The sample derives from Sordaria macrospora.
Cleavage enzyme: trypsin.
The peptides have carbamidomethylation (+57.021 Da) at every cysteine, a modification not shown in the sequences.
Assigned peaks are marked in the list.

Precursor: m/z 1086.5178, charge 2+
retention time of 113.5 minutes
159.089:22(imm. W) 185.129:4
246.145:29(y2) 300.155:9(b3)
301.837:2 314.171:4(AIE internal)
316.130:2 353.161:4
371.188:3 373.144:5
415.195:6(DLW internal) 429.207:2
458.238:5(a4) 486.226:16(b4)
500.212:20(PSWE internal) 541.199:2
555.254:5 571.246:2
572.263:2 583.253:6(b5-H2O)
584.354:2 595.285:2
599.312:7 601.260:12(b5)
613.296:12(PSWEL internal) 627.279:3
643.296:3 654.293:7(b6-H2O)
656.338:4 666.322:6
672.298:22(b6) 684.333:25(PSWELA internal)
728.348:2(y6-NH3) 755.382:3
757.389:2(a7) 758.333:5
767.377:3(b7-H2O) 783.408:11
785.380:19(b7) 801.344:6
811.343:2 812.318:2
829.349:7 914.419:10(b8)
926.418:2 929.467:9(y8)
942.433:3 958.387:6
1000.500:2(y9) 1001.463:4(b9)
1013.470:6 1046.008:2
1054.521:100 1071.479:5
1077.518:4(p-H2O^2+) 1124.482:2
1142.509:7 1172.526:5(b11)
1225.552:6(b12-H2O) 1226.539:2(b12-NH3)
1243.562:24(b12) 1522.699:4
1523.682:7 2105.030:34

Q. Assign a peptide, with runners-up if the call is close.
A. ADLWDAIESGNAPSWELAVQ
Confidence: high
Close rivals: none

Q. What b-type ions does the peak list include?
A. b3, b4, b5, b6, b7, b8, b9, b11 and b12.

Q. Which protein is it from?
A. Catalase (SMACR_06468, A0A8S8ZN54), residues 294 to 313.

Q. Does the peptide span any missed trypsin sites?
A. No site was missed.

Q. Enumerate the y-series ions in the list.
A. y2, y8 and y9.